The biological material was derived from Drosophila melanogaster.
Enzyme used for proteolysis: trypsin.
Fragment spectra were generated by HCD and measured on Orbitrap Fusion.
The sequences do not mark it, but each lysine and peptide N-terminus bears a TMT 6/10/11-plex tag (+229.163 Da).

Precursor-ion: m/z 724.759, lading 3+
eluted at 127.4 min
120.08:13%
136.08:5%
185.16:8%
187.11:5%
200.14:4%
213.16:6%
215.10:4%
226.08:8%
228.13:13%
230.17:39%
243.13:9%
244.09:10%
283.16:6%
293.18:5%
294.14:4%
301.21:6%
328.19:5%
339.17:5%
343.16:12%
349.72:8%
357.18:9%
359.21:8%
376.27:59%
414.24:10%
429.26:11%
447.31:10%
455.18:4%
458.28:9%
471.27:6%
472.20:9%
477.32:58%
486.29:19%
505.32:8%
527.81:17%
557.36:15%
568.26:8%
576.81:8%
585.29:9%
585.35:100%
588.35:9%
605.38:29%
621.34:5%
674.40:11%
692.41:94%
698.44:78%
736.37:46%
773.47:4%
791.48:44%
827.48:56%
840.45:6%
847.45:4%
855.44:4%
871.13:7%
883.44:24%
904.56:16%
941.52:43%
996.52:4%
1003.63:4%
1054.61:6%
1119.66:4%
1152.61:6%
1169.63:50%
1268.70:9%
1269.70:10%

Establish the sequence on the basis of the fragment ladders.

Given a precursor m/z of 724.759 and a charge of 3+, the neutral mass equals 2171.255 Da.

y ions, from the C-terminus, starting at water plus a proton (19.018):
y1 376.27: +357.25 = K(+229.16)
y2 477.32: +101.05 = T
y3 605.38: +128.06 = Q
y4 692.41: +87.03 = S
y5 791.48: +99.07 = V
y6 904.56: +113.08 = L/I
y7 1003.63: +99.07 = V
End of the y ladder to MH+: 1168.63 = an unread stretch

From a start of one proton (1.007), the b ions read from the N-terminal end:
b1 301.21: +300.20 = A with the terminal +229.16
b2 429.26: +128.05 = Q
b3 486.29: +57.03 = G
b4 585.35: +99.06 = V
b5 698.44: +113.09 = L/I
b6 827.48: +129.04 = E
b7 941.52: +114.04 = N
b8 1054.61: +113.09 = L/I
b9 1169.63: +115.02 = D
b10 1268.70: +99.07 = V

We match the spectrum to AQGVLENLDVLVSQTK, calculated mass 2171.257 Da. Telling L from I takes more than these masses.

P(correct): 0.99
Explained peaks: 185.16 int. VL-CO, 187.11 int. VS, 200.14 int. NL-CO, 213.16 int. VL, 215.10 int. DV, 226.08 int. EN-H2O, 228.13 int. NL, 230.17 whole tag, 243.13 int. LE, 244.09 int. EN, 301.21 b1, 328.19 int. LDV, 339.17 int. LEN-H2O, 343.16 int. NLD, 357.18 int. LEN, 376.27 y1, 429.26 b2, 472.20 int. ENLD, 477.32 y2, 486.29 b3, 557.36 a4, 585.35 b4, 588.35 y3-NH3, 605.38 y3, 674.40 y4-H2O, 692.41 y4, 698.44 b5, 773.47 y5-H2O, 791.48 y5, 827.48 b6, 904.56 y6, 941.52 b7, 1003.63 y7, 1054.61 b8, 1152.61 b9-NH3, 1169.63 b9, 1268.70 b10, 1269.70 b10 13C